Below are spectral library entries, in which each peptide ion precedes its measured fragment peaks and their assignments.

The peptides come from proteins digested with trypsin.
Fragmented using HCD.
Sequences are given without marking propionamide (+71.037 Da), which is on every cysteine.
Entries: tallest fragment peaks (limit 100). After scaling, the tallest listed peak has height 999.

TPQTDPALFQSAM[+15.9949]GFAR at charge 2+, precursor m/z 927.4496
129.102 / 131,
130.086 / 43,
136.076 / 82,
147.113 / 77,
169.097 / 33,
171.113 / 170 <a2>,
175.119 / 122 <y1>,
181.097 / 35 <b2-H2O>,
185.092 / 37,
185.164 / 46,
195.076 / 35,
199.107 / 111 <b2>,
201.123 / 54,
212.102 / 36,
213.086 / 51,
226.118 / 169,
229.118 / 37,
230.114 / 45,
233.165 / 647,
246.155 / 33 <y2>,
261.159 / 999,
282.181 / 38 <internal PAL>,
309.156 / 69 <b3-H2O>,
327.128 / 44 <internal QTD-H2O>,
327.166 / 107 <b3>,
329.222 / 32,
330.179 / 45,
345.139 / 53 <internal QTD>,
348.192 / 65,
359.192 / 183,
374.243 / 290,
408.228 / 46,
410.203 / 50 <b4-H2O>,
417.213 / 38,
424.181 / 40,
425.166 / 36,
428.213 / 80 <b4>,
442.192 / 272 <internal PQTD>,
450.242 / 52 <y4>,
477.247 / 37,
493.317 / 32,
496.203 / 44,
509.200 / 42,
525.229 / 116 <b5-H2O>,
543.241 / 398 <b5>,
583.243 / 105,
656.336 / 40 <y12++>,
668.321 / 35 <y6>,
691.349 / 43 <y7-CH4SO>,
693.328 / 41,
694.284 / 34,
711.330 / 50 <b7>,
712.288 / 60,
733.396 / 80,
755.352 / 80 <y7>,
819.413 / 66 <y8-CH4SO>,
824.408 / 51 <b8>,
826.329 / 132,
876.922 / 38 <y16++>,
883.404 / 122 <y8>,
895.440 / 37 <prec-CH4SO++>,
910.465 / 75,
918.937 / 31 <prec-NH3++>,
919.433 / 39 <prec-NH3++ isotope>,
925.395 / 72,
966.479 / 145 <y9-CH4SO>,
978.426 / 37,
1012.429 / 132,
1030.477 / 236 <y9>,
1032.469 / 36,
1040.543 / 34,
1079.560 / 71 <y10-CH4SO>,
1123.493 / 31,
1141.478 / 71,
1143.556 / 81 <y10>,
1150.585 / 48,
1194.504 / 37,
1212.525 / 35,
1214.587 / 43 <y11>,
1228.511 / 144,
1230.554 / 50,
1233.570 / 32,
1247.656 / 485 <y12-CH4SO>,
1281.545 / 50,
1299.548 / 70,
1311.650 / 507 <y12>,
1315.540 / 260,
1362.691 / 82,
1426.676 / 95 <y13>,
1428.648 / 67,
1445.603 / 39,
1446.613 / 66,
1462.614 / 191,
1463.637 / 184,
1527.728 / 106 <y14>,
1559.688 / 47,
1575.697 / 99,
1592.781 / 33,
1655.780 / 33 <y15>,
1656.792 / 38 <y15 isotope>
P(correct): 99%